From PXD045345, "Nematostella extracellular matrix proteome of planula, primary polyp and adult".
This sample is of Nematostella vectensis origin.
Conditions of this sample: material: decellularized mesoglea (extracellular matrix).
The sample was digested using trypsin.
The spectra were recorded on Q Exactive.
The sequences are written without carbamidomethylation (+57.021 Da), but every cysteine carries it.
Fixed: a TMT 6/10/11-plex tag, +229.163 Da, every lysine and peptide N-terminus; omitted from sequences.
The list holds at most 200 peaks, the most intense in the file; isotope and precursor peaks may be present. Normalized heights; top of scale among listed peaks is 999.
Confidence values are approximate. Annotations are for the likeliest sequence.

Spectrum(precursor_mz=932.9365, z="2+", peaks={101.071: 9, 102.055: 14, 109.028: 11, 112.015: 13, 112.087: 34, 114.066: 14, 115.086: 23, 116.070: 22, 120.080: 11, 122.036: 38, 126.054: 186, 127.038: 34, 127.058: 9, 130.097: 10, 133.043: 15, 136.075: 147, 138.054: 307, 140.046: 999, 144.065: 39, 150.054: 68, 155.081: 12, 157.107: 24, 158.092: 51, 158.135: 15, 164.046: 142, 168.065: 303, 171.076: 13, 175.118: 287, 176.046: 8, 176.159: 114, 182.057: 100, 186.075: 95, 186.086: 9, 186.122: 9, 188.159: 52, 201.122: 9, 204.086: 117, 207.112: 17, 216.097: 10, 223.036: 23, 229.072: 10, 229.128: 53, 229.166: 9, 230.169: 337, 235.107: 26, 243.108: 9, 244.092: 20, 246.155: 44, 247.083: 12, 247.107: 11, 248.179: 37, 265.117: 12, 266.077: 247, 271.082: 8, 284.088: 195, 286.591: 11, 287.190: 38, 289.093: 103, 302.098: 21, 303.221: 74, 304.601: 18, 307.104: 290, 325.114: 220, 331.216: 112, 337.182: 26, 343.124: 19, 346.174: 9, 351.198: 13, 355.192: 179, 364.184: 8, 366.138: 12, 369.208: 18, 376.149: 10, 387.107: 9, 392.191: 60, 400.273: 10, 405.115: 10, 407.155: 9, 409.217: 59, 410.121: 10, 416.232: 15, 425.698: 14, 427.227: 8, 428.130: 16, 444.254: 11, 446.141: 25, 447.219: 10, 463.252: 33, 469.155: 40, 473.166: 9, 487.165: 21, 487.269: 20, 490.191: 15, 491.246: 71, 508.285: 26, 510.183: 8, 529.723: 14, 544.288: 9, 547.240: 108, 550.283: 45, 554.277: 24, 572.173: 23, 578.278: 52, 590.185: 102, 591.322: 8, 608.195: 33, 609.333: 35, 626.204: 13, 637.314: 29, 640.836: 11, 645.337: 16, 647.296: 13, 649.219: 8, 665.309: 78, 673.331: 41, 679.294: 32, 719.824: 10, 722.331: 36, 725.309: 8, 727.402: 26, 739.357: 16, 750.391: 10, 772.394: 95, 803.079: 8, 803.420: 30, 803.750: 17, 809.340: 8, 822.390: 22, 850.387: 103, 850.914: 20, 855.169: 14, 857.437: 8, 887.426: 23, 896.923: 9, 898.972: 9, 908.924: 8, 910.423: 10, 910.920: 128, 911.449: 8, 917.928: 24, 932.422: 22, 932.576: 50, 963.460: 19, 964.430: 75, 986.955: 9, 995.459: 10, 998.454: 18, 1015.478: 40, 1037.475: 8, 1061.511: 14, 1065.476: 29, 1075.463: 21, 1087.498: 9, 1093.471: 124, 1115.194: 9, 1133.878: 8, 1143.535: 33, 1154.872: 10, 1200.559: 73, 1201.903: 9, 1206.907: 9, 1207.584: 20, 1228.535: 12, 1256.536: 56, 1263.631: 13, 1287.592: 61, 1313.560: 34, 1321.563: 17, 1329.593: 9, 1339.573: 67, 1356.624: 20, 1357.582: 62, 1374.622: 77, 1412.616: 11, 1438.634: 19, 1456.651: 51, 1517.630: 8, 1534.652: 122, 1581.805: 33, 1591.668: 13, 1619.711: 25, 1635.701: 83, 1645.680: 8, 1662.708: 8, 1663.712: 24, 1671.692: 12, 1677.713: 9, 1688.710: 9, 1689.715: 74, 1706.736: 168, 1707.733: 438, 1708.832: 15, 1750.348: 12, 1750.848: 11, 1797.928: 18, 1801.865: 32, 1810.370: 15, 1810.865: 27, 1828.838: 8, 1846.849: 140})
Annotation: y1 at 175.118, y2 at 246.155, y3 at 409.217, y4 at 508.285, y5 at 609.333, y6 at 772.394, y8 at 1015.478, y9 at 1143.535, y10 at 1200.559, y11 at 1287.592, y12 at 1374.622, y13 at 1534.652, b1 at 331.216, b2 at 491.246, b3 at 578.278, b4 at 665.309, b5 at 722.331, b6 at 850.387, b7 at 964.430, b8 at 1093.471, b9 at 1256.536, b10 at 1357.582, b11 at 1456.651, b12 at 1619.711, y1-18 at 157.107, y1-17 at 158.092, y2-17 at 229.128, y3-17 at 392.191, y5-18 at 591.322, y8-17 at 998.454, y12-17^2 at 679.294, y13-17 at 1517.630, b4-18 at 647.296, b8-18 at 1075.463, b10-18 at 1339.573, b11-18 at 1438.634, a1 at 303.221, a2 at 463.252, a3 at 550.283, a4 at 637.314, a6 at 822.390, a8 at 1065.476, a9 at 1228.535, a10 at 1329.593, internal YTV-18 at 346.174, internal YTV at 364.184, internal NEY at 407.155, imm(Q) at 101.071, imm(E) at 102.055, imm(R-17) at 112.087, imm(C(cam)) at 133.043, imm(Y) at 136.075, intact tag at 230.169
Putative IDs:
1. TCSSGQNEYTVYAR (confidence 0.99)
Modifications: only the fixed ones; Elemental formula: C75[13C]4H122N21[15N]O28S; Monoisotopic mass: 1863.8624 Da; Explained intensity: 30%; Bond coverage: 13 of 13; Protein: Peptidase S1 domain-containing protein (NEMVEDRAFT_v1g1857, A7RMG1); Species: Nematostella vectensis; Order taken from the database: none